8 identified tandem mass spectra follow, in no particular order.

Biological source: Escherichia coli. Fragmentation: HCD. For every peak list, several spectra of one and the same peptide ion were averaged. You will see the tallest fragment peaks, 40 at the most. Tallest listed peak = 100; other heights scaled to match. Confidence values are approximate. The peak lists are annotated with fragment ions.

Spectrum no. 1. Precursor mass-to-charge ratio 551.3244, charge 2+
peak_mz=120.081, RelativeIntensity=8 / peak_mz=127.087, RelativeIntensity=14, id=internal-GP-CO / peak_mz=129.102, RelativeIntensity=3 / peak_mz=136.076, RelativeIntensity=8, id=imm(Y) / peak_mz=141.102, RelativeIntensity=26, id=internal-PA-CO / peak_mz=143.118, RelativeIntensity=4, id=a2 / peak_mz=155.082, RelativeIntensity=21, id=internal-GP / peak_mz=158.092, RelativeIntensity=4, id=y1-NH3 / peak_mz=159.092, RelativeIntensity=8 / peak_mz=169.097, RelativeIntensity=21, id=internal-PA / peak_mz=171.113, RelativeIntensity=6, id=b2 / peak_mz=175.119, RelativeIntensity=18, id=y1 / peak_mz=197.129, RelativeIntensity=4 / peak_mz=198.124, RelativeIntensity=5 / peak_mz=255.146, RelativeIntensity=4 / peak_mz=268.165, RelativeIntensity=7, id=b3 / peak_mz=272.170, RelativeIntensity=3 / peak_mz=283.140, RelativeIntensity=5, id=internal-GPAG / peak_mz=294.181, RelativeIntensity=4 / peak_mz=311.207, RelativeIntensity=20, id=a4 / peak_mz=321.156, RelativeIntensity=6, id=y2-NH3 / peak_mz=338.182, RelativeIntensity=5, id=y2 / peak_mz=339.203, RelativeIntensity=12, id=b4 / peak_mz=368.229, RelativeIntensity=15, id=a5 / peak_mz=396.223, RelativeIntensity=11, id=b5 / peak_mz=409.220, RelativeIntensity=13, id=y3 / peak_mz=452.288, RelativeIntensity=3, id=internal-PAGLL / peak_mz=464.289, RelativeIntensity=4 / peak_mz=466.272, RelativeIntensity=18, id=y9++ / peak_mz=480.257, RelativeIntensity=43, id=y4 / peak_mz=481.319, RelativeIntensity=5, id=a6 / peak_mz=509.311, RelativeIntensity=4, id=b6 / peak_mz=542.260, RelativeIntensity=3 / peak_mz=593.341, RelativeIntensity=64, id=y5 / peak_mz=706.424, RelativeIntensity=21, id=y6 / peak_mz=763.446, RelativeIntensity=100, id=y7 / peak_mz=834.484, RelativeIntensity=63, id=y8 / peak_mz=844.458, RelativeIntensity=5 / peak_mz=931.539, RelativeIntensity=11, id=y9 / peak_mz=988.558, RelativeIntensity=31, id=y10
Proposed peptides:
1. IGPAGLLAAYR: 99%
Formula: C51H84N14O13 | Cleavages seen: 10 of 10 | From protein: Succinate dehydrogenase iron-sulfur subunit (sdhB, P07014) | Order not shown by the fragments: none

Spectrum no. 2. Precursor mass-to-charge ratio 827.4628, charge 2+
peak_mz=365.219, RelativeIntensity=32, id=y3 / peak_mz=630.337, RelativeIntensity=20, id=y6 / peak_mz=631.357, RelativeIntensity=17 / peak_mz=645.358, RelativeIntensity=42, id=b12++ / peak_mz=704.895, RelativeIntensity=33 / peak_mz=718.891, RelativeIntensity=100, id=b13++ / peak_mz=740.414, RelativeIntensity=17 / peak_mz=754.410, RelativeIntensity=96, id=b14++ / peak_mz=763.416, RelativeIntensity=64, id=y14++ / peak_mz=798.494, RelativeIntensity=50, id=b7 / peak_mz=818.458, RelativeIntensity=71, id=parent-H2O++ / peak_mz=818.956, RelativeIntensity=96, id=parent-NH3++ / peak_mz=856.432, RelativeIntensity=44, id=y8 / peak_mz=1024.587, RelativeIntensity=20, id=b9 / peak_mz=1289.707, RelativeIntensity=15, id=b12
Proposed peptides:
1. KANRVTKPEAGHFAK: 90%
Formula: C73H120N24O20 | Cleavages seen: 6 of 14 | From protein: Large ribosomal subunit protein uL3 (rplC, P60438) | Order not shown by the fragments: A2-K7, P8-E9, A10-H12

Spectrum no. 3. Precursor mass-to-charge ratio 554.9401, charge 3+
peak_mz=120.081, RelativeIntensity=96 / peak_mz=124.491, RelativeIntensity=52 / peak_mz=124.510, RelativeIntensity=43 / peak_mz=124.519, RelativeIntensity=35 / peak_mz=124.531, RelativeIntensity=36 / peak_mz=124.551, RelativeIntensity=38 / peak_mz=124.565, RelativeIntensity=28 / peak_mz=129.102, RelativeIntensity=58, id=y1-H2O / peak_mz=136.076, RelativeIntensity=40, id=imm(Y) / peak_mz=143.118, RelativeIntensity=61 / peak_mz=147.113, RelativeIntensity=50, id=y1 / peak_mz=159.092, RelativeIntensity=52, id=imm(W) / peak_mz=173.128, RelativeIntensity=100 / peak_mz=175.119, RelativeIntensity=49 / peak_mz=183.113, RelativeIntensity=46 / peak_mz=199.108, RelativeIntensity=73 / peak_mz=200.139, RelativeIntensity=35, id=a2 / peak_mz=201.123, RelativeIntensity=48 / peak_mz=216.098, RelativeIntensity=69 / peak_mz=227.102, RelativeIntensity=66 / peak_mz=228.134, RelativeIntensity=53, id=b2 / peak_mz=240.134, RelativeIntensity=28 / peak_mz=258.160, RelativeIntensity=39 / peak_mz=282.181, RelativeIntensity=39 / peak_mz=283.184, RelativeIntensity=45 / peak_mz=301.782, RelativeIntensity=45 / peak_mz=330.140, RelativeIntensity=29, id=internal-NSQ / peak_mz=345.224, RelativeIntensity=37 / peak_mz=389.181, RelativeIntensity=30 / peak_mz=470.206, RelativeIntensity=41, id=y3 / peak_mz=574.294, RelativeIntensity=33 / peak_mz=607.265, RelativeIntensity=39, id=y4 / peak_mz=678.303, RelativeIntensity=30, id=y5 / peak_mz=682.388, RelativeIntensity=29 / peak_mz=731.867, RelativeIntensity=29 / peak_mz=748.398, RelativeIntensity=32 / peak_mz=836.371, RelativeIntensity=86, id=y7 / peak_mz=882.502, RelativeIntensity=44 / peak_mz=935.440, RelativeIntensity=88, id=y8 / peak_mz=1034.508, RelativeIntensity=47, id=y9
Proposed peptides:
1. INSQWVVSAAHC(cam)YK: 99%
Formula: C74H111N21O21S | Cleavages seen: 8 of 13 | Order not shown by the fragments: I1-N2, S3-W5, S8-A9, C12-Y13

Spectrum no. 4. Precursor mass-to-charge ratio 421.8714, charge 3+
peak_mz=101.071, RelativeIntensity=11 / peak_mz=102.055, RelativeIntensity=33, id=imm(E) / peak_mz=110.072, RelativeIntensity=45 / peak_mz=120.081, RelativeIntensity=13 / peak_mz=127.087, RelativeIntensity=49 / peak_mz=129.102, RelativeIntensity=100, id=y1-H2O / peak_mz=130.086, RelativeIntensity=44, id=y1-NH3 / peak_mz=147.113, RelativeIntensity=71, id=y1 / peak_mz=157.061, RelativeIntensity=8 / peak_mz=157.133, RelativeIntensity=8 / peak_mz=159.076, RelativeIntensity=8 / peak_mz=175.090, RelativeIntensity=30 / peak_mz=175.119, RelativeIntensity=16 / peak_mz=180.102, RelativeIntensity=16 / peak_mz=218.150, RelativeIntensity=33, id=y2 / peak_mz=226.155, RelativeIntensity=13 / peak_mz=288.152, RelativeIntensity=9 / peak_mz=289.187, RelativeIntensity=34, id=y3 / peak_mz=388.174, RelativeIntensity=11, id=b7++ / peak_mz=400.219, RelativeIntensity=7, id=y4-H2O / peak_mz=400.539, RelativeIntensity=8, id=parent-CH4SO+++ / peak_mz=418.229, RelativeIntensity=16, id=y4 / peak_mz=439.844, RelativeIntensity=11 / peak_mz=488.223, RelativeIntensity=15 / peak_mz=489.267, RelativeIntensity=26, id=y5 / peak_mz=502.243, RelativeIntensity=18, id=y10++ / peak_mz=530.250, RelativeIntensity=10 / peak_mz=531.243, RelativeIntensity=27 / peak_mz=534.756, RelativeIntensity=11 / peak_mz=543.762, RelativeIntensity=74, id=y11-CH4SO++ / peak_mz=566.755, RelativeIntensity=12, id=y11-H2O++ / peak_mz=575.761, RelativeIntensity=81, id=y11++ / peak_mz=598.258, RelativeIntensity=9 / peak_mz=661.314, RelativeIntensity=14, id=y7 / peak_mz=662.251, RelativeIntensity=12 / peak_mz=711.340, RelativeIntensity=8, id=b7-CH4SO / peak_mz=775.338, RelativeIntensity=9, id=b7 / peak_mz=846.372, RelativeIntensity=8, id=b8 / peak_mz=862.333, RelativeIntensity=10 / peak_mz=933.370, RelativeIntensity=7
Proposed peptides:
1. IM(ox)RGEGDAEAAK: 99%
Formula: C50H86N16O20S | Cleavages seen: 8 of 11 | From protein: Modulator of FtsH protease HflC (hflC, P0ABC3) | Order not shown by the fragments: R3-E5, G6-D7

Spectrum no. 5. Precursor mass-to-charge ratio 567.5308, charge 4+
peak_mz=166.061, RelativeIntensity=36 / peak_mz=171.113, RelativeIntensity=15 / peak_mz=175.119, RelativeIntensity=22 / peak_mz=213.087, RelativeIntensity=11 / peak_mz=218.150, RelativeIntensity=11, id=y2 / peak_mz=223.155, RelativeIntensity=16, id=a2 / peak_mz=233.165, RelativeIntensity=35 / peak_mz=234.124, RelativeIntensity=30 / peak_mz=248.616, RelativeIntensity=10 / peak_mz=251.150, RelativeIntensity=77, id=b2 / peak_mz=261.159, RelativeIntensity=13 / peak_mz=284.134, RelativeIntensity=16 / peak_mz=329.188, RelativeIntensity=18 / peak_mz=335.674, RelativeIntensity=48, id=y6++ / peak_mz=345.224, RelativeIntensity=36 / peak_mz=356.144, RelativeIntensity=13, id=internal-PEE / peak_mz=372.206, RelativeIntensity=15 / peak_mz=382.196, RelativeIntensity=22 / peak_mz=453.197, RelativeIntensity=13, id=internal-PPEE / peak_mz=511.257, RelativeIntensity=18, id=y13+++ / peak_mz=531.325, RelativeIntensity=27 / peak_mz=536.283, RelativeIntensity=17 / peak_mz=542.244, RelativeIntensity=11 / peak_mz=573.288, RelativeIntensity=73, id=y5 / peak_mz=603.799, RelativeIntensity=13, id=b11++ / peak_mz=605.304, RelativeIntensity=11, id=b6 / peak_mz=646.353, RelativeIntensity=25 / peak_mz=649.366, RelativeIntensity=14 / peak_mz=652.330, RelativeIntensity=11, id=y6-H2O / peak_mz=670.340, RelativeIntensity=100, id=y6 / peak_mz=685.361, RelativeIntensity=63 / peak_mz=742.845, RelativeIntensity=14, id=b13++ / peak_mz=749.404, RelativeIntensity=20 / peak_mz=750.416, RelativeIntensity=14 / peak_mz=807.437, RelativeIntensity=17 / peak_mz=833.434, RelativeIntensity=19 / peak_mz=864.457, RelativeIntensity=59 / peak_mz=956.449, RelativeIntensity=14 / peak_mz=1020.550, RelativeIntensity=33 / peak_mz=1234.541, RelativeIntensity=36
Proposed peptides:
1. IHPGEAMDKNLYDLPPEEAK: 90%
Formula: C100H155N25O33S | Cleavages seen: 8 of 19 | From protein: Glutamine synthetase (glnA, P0A9C5) | Order not shown by the fragments: I1-H2, P3-A6, D8-L11, Y12-D13, P16-E18, A19-K20

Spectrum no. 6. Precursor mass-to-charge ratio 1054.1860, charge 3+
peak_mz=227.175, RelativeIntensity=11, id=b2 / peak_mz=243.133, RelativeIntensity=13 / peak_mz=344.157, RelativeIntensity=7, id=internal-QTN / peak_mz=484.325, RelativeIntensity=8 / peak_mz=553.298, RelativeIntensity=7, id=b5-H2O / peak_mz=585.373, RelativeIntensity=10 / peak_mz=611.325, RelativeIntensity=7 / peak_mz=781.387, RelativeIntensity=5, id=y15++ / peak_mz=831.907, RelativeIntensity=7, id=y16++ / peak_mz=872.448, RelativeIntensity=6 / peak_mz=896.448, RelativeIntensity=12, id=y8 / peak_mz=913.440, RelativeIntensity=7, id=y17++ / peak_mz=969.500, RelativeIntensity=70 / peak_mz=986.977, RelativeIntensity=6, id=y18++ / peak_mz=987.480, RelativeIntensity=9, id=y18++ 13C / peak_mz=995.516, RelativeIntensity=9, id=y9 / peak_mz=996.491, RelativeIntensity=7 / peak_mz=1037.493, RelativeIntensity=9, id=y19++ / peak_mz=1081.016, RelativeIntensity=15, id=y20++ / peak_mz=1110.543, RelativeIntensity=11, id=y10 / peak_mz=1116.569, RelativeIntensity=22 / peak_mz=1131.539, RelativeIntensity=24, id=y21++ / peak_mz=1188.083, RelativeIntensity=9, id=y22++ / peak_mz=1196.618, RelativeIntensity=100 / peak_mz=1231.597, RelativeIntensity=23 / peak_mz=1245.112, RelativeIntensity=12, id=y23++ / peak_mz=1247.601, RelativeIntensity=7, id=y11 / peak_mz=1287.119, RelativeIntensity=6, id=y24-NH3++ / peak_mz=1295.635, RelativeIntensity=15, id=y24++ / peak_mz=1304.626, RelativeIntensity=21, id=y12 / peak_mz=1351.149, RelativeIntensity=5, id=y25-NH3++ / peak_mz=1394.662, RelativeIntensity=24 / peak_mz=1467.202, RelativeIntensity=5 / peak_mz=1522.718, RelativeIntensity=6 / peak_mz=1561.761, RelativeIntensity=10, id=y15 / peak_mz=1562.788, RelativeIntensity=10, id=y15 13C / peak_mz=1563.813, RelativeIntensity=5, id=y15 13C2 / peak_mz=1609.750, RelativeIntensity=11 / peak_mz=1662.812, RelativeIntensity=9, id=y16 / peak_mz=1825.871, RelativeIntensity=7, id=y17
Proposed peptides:
1. ILTN(deam)QTNLTSTFYTGSIGHDVSTGVEFTR: 95%
Formula: C138H214N36O49 | Cleavages seen: 16 of 28 | From protein: Catecholate siderophore receptor Fiu (fiu, P75780) | Order not shown by the fragments: T3-Q5, G15-I17, S22-R29

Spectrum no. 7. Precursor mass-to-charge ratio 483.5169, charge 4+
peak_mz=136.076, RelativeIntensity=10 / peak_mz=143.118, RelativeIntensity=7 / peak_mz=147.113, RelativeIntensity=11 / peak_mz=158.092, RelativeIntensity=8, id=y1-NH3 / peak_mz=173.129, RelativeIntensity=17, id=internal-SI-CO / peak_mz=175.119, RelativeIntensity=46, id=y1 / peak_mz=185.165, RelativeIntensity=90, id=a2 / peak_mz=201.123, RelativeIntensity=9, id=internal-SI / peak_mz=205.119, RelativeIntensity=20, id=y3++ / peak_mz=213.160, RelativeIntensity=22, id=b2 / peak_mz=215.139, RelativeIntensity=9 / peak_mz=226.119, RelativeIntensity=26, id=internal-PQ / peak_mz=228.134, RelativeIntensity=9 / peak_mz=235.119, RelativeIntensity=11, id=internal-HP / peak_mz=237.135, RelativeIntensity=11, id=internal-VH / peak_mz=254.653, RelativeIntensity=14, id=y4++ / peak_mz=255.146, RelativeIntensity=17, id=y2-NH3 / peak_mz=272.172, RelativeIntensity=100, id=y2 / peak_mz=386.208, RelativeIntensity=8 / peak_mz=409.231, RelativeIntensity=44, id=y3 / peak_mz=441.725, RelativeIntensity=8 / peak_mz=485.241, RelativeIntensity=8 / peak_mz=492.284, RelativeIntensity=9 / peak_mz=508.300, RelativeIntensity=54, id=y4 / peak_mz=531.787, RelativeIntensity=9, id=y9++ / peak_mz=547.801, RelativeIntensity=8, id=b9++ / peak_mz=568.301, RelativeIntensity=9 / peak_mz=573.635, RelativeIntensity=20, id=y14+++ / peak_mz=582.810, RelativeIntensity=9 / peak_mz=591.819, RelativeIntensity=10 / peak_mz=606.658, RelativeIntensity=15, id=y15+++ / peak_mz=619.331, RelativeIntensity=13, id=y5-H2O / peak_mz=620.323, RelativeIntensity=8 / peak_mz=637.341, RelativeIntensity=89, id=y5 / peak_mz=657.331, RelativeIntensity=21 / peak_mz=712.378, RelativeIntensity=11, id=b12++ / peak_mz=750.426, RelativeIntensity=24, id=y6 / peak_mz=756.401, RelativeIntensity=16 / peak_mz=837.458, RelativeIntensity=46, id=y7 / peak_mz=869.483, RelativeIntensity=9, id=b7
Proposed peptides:
1. IVNKREEPQSIEVHPR: 99%
Formula: C83H139N27O26 | Cleavages seen: 10 of 15 | From protein: HTH-type transcriptional repressor PurR (purR, P0ACP7) | Order not shown by the fragments: N3-E7, P8-Q9

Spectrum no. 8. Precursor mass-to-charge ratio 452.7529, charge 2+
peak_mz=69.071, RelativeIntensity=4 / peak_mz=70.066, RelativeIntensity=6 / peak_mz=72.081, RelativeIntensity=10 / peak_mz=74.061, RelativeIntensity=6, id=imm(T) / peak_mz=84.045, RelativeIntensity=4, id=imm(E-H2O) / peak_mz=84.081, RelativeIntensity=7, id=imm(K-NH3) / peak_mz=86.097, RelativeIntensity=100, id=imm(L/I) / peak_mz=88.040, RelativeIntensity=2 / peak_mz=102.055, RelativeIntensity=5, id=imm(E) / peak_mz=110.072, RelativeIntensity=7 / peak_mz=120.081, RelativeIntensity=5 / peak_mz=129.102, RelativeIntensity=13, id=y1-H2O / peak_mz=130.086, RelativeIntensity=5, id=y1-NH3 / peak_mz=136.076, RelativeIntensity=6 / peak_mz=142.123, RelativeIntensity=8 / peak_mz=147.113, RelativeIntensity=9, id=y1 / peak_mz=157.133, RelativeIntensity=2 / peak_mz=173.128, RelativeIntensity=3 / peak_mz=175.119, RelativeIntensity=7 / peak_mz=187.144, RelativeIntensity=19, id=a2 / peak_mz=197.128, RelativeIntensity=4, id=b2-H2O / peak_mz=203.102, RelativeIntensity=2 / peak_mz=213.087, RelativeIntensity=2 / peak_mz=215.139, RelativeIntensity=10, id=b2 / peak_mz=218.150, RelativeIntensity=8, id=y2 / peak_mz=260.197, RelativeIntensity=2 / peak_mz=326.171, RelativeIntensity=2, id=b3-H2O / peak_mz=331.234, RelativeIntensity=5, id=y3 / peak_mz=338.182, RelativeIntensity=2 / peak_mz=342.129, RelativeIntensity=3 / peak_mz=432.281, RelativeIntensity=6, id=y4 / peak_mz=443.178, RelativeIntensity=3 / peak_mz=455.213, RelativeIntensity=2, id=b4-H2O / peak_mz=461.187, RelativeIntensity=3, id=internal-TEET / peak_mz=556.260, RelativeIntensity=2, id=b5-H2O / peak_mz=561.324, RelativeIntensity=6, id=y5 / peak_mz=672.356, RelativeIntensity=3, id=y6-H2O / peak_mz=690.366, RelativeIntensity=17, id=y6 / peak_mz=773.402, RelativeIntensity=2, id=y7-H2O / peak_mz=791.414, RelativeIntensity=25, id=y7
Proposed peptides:
1. ITEETLAK: 99%
Formula: C39H69N9O15 | Cleavages seen: 7 of 7 | From protein: Glucose-6-phosphate isomerase (pgi, P0A6T1) | Order not shown by the fragments: none